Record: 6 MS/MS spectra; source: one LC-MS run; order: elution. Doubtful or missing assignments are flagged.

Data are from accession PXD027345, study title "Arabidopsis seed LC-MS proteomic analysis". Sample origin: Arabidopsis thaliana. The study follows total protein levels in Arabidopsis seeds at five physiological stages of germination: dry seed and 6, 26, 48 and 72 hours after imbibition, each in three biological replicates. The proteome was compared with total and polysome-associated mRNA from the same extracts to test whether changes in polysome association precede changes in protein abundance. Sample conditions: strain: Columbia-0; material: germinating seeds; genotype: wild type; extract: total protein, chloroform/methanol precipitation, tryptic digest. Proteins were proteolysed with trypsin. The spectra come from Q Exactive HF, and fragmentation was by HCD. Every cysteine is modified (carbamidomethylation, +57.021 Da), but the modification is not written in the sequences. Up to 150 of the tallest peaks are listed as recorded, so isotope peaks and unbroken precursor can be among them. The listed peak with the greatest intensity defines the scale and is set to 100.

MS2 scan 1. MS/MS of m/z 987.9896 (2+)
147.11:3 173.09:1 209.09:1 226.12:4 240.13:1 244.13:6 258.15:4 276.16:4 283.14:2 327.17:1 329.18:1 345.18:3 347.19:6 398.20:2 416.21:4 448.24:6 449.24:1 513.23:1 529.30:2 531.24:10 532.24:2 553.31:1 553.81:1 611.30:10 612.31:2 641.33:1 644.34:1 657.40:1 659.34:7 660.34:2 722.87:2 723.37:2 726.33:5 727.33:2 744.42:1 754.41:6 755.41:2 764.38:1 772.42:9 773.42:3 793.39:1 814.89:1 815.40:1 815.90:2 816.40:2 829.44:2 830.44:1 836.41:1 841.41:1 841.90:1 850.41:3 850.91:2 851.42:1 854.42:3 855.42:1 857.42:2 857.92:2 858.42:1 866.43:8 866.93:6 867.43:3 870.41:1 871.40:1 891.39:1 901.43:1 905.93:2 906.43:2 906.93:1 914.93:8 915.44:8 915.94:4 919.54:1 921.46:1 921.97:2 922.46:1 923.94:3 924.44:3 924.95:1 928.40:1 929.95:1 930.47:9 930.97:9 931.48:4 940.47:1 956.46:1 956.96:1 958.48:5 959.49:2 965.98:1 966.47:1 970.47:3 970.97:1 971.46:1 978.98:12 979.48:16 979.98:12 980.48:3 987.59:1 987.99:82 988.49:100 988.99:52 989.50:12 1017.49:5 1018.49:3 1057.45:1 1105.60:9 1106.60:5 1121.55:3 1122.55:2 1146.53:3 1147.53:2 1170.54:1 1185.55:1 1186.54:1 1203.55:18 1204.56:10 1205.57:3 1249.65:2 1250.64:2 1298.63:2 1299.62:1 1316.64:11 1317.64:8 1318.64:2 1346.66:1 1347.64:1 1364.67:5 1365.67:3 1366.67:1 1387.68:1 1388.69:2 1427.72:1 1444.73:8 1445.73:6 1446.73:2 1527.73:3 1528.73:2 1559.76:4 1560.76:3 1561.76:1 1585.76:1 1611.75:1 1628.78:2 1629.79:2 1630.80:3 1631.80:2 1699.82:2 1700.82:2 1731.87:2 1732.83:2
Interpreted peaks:
* 147.11 = y1
* 276.16 = y2
* 347.19 = y3
* 448.24 = y4
* 611.30 = y5
* 726.33 = y6
* 258.15 = y2-18
* 329.18 = y3-18
* 449.24 = y4 M+1
* 612.31 = y5 M+1
* 727.33 = y6 M+1
Peptide: DYTVDKAVEARDYTAEK with an M+1 precursor [0.90]
Mods: none
Molecular formula: C85H132N22O32
Theoretical neutral mass: 1972.9378 Da

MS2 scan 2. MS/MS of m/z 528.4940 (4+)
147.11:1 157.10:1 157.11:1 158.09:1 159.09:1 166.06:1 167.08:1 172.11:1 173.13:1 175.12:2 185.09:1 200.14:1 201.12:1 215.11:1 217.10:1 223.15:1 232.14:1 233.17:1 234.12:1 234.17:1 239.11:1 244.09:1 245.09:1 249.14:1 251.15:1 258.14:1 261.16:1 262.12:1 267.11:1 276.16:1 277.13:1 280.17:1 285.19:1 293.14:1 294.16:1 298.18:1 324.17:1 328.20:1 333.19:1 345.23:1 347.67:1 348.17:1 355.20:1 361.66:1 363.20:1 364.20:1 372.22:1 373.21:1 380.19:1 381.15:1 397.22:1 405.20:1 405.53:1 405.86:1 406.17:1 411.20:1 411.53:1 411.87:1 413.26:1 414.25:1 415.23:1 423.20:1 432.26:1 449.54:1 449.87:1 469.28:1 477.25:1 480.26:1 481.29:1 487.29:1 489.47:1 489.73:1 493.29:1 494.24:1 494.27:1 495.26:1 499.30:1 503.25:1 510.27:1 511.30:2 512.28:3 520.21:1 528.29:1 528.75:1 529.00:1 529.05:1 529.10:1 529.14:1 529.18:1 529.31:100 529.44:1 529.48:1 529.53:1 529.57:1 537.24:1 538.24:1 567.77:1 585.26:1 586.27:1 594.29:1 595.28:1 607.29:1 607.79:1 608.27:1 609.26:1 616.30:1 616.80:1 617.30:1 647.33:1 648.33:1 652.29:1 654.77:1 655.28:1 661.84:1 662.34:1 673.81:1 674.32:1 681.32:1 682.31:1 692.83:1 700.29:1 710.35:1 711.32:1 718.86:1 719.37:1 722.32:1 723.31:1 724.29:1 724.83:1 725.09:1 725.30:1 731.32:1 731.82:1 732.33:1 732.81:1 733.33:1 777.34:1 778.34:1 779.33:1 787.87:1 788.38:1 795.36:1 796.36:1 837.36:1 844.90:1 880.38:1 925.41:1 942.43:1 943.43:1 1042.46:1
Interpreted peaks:
* 175.12 = y1
* 276.16 = y2
* 363.20 = y3
* 510.27 = y4
* 647.33 = y5
* 324.17 = y5(2+)
* 503.25 = y8(2+)
* 567.77 = y9(2+)
* 616.30 = y10(2+)
* 411.20 = y10(3+)
* 673.81 = y11(2+)
* 449.54 = y11(3+)
* 731.32 = y12(2+)
* 787.87 = y13(2+)
* 844.90 = y14(2+)
* 652.29 = y16(3+)
* 489.47 = y16(4+)
* 157.10 = b1
* 294.16 = b2
* 423.20 = b3
* 537.24 = b4
* 880.38 = b7
* 732.81 = b12(2+)
* 157.11 = y1-18
* 158.09 = y1-17
* 494.24 = y8-18(2+)
* 607.29 = y10-18(2+)
* 607.79 = y10-17(2+)
* 722.32 = y12-18(2+)
* 405.20 = b3-18
* 520.21 = b4-17
* 381.15 = internal-HEN
* 585.26 = internal-PERSD
* 364.20 = y3 M+1
* 411.53 = y10(3+) M+1
* 411.87 = y10(3+) M+2
* 449.87 = y11(3+) M+1
* 489.73 = y16(4+) M+1
* 538.24 = b4 M+1
* 586.27 = internal-PERSD M+1
* 616.80 = y10(2+) M+1
* 617.30 = y10(2+) M+2
* 648.33 = y5 M+1
* 731.82 = y12(2+) M+1
* 732.33 = y12(2+) M+2
* 788.38 = y13(2+) M+1
Peptide: [Carbamyl]-IHENIDDPERSDHFSTR [0.85]; or anything else [0.15]
Mods: carbamylation on the N-terminus
Molecular formula: C87H131N29O33
Theoretical neutral mass: 2109.9464 Da

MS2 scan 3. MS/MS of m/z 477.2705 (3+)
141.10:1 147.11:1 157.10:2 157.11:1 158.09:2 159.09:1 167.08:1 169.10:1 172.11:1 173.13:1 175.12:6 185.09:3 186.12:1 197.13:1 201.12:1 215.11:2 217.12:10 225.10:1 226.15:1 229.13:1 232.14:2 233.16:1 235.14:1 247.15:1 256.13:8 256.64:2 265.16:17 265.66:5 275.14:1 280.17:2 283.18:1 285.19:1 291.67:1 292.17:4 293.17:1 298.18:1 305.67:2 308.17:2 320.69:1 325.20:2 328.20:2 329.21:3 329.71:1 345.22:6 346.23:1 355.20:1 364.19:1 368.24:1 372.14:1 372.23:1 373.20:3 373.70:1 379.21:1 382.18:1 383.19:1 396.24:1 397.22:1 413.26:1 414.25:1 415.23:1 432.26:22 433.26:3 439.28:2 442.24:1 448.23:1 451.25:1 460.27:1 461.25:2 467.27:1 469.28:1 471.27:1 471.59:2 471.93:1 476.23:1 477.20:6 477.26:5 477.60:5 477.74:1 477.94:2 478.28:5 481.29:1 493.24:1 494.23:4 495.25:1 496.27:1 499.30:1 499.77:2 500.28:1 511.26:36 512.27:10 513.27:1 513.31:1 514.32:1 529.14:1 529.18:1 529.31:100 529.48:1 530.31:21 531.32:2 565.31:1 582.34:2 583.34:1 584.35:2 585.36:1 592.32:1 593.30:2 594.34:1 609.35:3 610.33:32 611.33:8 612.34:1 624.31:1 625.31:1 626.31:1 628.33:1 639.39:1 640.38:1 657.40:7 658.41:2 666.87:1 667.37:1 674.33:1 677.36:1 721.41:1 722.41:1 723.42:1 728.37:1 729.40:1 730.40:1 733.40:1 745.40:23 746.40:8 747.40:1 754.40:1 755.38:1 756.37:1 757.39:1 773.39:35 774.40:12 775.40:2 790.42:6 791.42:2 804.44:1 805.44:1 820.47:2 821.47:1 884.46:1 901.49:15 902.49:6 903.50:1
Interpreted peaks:
* 175.12 = y1
* 232.14 = y2
* 345.22 = y3
* 432.26 = y4
* 529.31 = y5
* 265.16 = y5(2+)
* 657.40 = y6
* 329.21 = y6(2+)
* 820.47 = y7
* 460.27 = y8(2+)
* 666.87 = y12(2+)
* 169.10 = b2
* 325.20 = b3
* 396.24 = b4
* 511.26 = b5
* 256.13 = b5(2+)
* 610.33 = b6
* 305.67 = b6(2+)
* 773.39 = b7
* 901.49 = b8
* 451.25 = b8(2+)
* 499.77 = b9(2+)
* 157.11 = y1-18
* 158.09 = y1-17
* 215.11 = y2-17
* 328.20 = y3-17
* 415.23 = y4-17
* 639.39 = y6-18
* 320.69 = y6-17(2+)
* 308.17 = b3-17
* 379.21 = b4-17
* 494.23 = b5-17
* 592.32 = b6-18
* 593.30 = b6-17
* 755.38 = b7-18
* 756.37 = b7-17
* 884.46 = b8-17
* 442.24 = b8-18(2+)
* 141.10 = a2
* 368.24 = a4
* 582.34 = a6
* 745.40 = a7
* 471.27 = precursor-18(3+)
* 471.59 = precursor-17(3+)
* 477.26 = precursor(3+)
* 157.10 = internal-PS-28
* 167.08 = internal-PS-18
* 173.13 = internal-SL-28
* 185.09 = internal-PS
* 201.12 = internal-SL
* 226.15 = internal-KP
* 280.17 = internal-PSL-18
* 292.17 = internal-YK
* 298.18 = internal-PSL
* 355.20 = internal-PSLG
* 256.64 = b5(2+) M+1
* 265.66 = y5(2+) M+1
* 293.17 = internal-YK M+1
* 329.71 = y6(2+) M+1
* 346.23 = y3 M+1
* 433.26 = y4 M+1
* 471.93 = precursor-17(3+) M+1
* 477.60 = precursor(3+) M+1
* 477.94 = precursor(3+) M+2
* 500.28 = b9(2+) M+1
* 530.31 = y5 M+1
* 531.32 = y5 M+2
* 583.34 = a6 M+1
* 611.33 = b6 M+1
* 612.34 = b6 M+2
* 658.41 = y6 M+1
* 667.37 = y12(2+) M+1
* 746.40 = a7 M+1
* 747.40 = a7 M+2
* 774.40 = b7 M+1
* 775.40 = b7 M+2
* 821.47 = y7 M+1
* 902.49 = b8 M+1
* 903.50 = b8 M+2
Peptide: PARADVYKPSLGR [0.99]
Mods: none
Molecular formula: C63H104N20O18
Theoretical neutral mass: 1428.7837 Da

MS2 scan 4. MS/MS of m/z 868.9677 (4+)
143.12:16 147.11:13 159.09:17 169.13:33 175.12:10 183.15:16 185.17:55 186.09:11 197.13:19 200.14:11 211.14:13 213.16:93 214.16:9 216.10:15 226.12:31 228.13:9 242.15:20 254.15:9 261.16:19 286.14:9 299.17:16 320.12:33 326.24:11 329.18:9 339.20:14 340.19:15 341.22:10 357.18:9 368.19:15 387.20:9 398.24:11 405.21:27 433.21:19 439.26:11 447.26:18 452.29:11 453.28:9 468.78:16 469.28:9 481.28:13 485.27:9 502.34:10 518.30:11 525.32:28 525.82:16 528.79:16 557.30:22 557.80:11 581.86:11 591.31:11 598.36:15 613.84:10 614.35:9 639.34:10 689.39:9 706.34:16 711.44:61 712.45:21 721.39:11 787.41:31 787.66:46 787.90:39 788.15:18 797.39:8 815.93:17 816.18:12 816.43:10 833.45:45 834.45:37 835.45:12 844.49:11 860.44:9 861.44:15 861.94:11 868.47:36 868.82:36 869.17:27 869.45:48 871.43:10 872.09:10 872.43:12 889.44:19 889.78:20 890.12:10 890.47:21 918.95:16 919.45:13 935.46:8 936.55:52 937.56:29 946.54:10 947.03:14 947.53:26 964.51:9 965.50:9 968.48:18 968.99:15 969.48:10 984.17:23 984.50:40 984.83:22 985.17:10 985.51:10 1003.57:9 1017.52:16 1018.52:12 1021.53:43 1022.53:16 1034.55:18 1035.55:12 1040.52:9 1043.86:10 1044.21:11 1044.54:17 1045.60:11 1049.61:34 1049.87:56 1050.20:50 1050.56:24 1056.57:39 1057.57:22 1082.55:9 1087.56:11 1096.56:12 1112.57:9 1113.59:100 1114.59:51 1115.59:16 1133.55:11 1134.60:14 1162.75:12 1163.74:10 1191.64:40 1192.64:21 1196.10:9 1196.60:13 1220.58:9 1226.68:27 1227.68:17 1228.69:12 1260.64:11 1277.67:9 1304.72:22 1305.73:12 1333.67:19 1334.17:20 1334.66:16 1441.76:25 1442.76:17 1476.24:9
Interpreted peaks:
* 175.12 = y1
* 591.31 = y5
* 706.34 = y6
* 1034.55 = y9
* 1277.67 = y12
* 639.34 = y12(2+)
* 797.39 = y15(2+)
* 861.44 = y16(2+)
* 918.95 = y17(2+)
* 968.48 = y18(2+)
* 1196.10 = y22(2+)
* 1333.67 = y24(2+)
* 889.44 = y24(3+)
* 984.17 = y27(3+)
* 213.16 = b2
* 326.24 = b3
* 1017.52 = y9-17
* 1260.64 = y12-17
* 936.55 = b9-17
* 185.17 = a2
* 254.15 = internal-PVG
* 341.22 = internal-LQV
* 357.18 = internal-QDL
* 368.19 = internal-PVGN
* 481.28 = internal-PVGNI
* 214.16 = b2 M+1
* 861.94 = y16(2+) M+1
* 889.78 = y24(3+) M+1
* 890.12 = y24(3+) M+2
* 919.45 = y17(2+) M+1
* 937.56 = b9-17 M+1
* 968.99 = y18(2+) M+1
* 969.48 = y18(2+) M+2
* 984.50 = y27(3+) M+1
* 1018.52 = y9-17 M+1
* 1035.55 = y9 M+1
* 1196.60 = y22(2+) M+1
* 1334.17 = y24(2+) M+1
* 1334.66 = y24(2+) M+2
Peptide: LVIPVGNIFQDLQVVDKNSDGSVSIKDETSVR with an M+1 precursor [0.65]; or LVIPVGN[Deamidated]IFQDLQVVDKNSDGSVSIKDETSVR [0.20]; or anything else [0.15]

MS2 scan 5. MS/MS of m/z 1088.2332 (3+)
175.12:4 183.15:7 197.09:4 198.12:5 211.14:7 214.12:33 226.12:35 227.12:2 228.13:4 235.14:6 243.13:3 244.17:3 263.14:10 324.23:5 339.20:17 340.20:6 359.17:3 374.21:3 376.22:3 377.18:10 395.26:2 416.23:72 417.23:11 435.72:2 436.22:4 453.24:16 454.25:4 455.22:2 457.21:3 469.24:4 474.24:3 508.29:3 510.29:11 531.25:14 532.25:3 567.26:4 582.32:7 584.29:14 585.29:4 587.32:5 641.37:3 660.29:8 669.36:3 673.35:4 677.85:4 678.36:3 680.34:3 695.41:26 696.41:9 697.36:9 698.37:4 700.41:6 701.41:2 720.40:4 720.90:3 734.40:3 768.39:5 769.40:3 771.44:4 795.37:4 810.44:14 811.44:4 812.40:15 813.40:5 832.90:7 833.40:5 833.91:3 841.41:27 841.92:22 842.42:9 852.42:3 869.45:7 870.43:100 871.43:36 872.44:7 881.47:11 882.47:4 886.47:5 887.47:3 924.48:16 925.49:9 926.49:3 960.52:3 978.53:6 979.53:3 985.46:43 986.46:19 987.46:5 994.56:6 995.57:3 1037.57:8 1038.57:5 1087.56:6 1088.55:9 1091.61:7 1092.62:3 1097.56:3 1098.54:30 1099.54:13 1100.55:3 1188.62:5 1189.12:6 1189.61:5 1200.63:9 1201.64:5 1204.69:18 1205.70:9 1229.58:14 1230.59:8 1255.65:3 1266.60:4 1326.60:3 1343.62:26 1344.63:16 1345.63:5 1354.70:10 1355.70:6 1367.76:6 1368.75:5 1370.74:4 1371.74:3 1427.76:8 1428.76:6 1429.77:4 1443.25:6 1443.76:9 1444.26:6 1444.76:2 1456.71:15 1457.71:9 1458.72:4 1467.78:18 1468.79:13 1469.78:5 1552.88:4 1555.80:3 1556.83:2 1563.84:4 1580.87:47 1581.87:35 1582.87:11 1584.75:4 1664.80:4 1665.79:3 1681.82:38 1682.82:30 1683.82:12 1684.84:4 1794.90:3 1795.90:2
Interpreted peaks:
* 175.12 = y1
* 416.23 = y4
* 531.25 = y5
* 660.29 = y6
* 870.43 = y8
* 435.72 = y8(2+)
* 985.46 = y9
* 1098.54 = y10
* 1229.58 = y11
* 1343.62 = y12
* 1456.71 = y13
* 1681.82 = y15
* 841.41 = y15(2+)
* 1794.90 = y16
* 1188.62 = y21(2+)
* 1443.25 = y26(2+)
* 214.12 = b2
* 377.18 = b3
* 474.24 = b4
* 587.32 = b5
* 700.41 = b6
* 771.44 = b7
* 886.47 = b8
* 1097.56 = b10
* 1354.70 = b12
* 677.85 = b12(2+)
* 1467.78 = b13
* 734.40 = b13(2+)
* 1580.87 = b14
* 852.42 = y8-18
* 1326.60 = y12-17
* 1664.80 = y15-17
* 832.90 = y15-17(2+)
* 197.09 = b2-17
* 359.17 = b3-18
* 457.21 = b4-17
* 1563.84 = b14-17
* 1552.88 = a14
* 183.15 = internal-PI-28
* 198.12 = internal-PQ-28
* 211.14 = internal-PI
* 226.12 = internal-PQ
* 228.13 = internal-LN
* 243.13 = internal-EI
* 324.23 = internal-PII
* 339.20 = internal-IPQ
* 340.20 = internal-PNK
* 374.21 = internal-YPI
* 395.26 = internal-PIIA
* 453.24 = internal-PQLN
* 469.24 = internal-PNKE
* 510.29 = internal-PIIAD
* 582.32 = internal-PNKEI
* 584.29 = internal-PQLNM
* 695.41 = internal-PNKEII
* 227.12 = internal-PQ M+1
* 417.23 = y4 M+1
* 454.25 = internal-PQLN M+1
* 532.25 = y5 M+1
* 585.29 = internal-PQLNM M+1
* 678.36 = b12(2+) M+1
* 696.41 = internal-PNKEII M+1
* 701.41 = b6 M+1
* 833.40 = y15-17(2+) M+1
* 833.91 = y15-17(2+) M+2
* 841.92 = y15(2+) M+1
* 842.42 = y15(2+) M+2
* 871.43 = y8 M+1
* 872.44 = y8 M+2
* 887.47 = b8 M+1
* 986.46 = y9 M+1
* 987.46 = y9 M+2
* 1099.54 = y10 M+1
* 1100.55 = y10 M+2
* 1189.12 = y21(2+) M+1
* 1230.59 = y11 M+1
* 1344.63 = y12 M+1
* 1345.63 = y12 M+2
* 1355.70 = b12 M+1
* 1443.76 = y26(2+) M+1
* 1444.26 = y26(2+) M+2
* 1444.76 = y26(2+) M+3
* 1457.71 = y13 M+1
* 1458.72 = y13 M+2
* 1468.79 = b13 M+1
* 1469.78 = b13 M+2
* 1581.87 = b14 M+1
* 1582.87 = b14 M+2
* 1665.79 = y15-17 M+1
* 1682.82 = y15 M+1
* 1683.82 = y15 M+2
* 1795.90 = y16 M+1
Peptide: VNYPIIADPNKEIIPQLNMIDPIEN[Deamidated]GPSR with an M+1 precursor [0.90]
Mods: deamidation on N25
Molecular formula: C145H233N37O46S
Theoretical neutral mass: 3260.6751 Da

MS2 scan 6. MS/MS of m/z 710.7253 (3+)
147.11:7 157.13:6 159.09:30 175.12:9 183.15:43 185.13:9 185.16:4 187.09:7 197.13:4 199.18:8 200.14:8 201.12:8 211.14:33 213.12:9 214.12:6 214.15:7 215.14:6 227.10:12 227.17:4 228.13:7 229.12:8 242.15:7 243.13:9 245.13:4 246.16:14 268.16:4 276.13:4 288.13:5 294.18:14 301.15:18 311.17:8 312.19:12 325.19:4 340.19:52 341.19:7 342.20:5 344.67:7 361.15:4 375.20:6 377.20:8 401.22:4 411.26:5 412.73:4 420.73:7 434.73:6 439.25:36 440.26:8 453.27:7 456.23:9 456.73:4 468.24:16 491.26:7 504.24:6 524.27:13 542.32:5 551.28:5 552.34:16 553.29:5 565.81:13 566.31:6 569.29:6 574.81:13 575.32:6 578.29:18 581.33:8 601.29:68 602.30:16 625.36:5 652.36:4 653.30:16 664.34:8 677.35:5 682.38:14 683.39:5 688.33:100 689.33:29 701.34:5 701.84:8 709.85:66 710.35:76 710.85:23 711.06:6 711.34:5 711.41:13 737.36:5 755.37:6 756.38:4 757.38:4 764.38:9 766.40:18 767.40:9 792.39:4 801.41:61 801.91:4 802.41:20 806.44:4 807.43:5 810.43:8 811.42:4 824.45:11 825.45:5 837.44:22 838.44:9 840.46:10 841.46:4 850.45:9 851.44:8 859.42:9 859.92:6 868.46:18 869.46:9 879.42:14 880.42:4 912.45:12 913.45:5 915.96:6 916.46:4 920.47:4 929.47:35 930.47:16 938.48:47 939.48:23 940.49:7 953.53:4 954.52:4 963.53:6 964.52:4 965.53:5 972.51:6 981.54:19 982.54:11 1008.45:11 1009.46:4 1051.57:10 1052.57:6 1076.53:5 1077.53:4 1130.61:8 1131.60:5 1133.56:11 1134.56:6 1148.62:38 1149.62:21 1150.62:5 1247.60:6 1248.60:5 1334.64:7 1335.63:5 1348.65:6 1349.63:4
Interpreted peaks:
* 147.11 = y1
* 377.20 = y3
* 524.27 = y4
* 766.40 = y6
* 837.44 = y7
* 938.48 = y8
* 1051.57 = y9
* 1148.62 = y10
* 574.81 = y10(2+)
* 211.14 = b2
* 340.19 = b3
* 453.27 = b4
* 581.33 = b5
* 682.38 = b6
* 868.46 = b7
* 981.54 = b8
* 920.47 = y8-18
* 1130.61 = y10-18
* 565.81 = y10-18(2+)
* 850.45 = b7-18
* 963.53 = b8-18
* 183.15 = a2
* 312.19 = a3
* 840.46 = a7
* 401.22 = internal-TWL
* 468.24 = internal-PELQ
* 569.29 = internal-PELQT
* 625.36 = internal-PLTALE
* 755.37 = internal-PELQTW
* 159.09 = Imm-W
* 341.19 = b3 M+1
* 566.31 = y10-18(2+) M+1
* 575.32 = y10(2+) M+1
* 683.39 = b6 M+1
* 756.38 = internal-PELQTW M+1
* 767.40 = y6 M+1
* 838.44 = y7 M+1
* 841.46 = a7 M+1
* 869.46 = b7 M+1
* 939.48 = y8 M+1
* 940.49 = y8 M+2
* 982.54 = b8 M+1
* 1052.57 = y9 M+1
* 1149.62 = y10 M+1
* 1150.62 = y10 M+2
Peptide: LPELQTWLPLTALEFTEK with an M+1 precursor [0.99]
Mods: none
Molecular formula: C101H157N21O29
Theoretical neutral mass: 2128.1456 Da